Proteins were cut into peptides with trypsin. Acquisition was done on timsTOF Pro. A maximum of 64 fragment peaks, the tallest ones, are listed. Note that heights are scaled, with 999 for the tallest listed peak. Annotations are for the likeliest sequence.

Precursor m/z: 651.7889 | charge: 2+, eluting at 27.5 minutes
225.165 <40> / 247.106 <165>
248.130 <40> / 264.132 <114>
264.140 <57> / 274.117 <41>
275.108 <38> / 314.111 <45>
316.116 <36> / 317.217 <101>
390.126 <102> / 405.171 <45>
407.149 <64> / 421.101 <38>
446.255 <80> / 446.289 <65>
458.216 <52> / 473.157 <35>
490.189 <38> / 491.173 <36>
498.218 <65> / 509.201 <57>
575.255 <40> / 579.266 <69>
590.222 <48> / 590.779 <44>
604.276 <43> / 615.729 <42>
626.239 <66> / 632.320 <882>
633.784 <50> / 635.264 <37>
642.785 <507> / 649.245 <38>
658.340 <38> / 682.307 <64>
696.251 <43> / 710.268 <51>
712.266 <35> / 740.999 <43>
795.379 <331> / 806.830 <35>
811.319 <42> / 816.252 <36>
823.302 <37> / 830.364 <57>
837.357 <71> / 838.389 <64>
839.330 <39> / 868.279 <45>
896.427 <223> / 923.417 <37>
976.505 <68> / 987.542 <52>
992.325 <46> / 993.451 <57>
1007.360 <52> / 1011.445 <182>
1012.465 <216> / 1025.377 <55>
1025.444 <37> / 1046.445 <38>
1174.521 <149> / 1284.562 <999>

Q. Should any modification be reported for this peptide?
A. No reportable modification.

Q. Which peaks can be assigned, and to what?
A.
* 317.217 = y3
* 446.255 = y4
* 632.320 = y6
* 795.379 = y7
* 896.427 = y8
* 1011.445 = y9
* 1174.521 = y10
* 407.149 = b3
* 993.451 = y9-H2O
* 274.117 = b2-H2O
* 390.126 = b3-NH3
* 490.189 = b4-H2O
* 491.173 = b4-NH3
* 710.268 = b6-H2O
* 839.330 = b7-H2O
* 1025.377 = b9-H2O
* 264.132 = a2
* 642.785 = prec-H2O^2

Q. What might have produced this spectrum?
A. QYDTYGEEGLK
Probability: 0.99

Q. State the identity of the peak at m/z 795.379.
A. m/z 795.379 = y7; the last 7 residues (YGEEGLK), charge 1+.

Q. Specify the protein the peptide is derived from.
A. DnaJ homolog subfamily B member 11 (DNAJB11, Q3ZBA6), residues 85 to 95.

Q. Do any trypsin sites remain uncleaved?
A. Missed cleavages: none.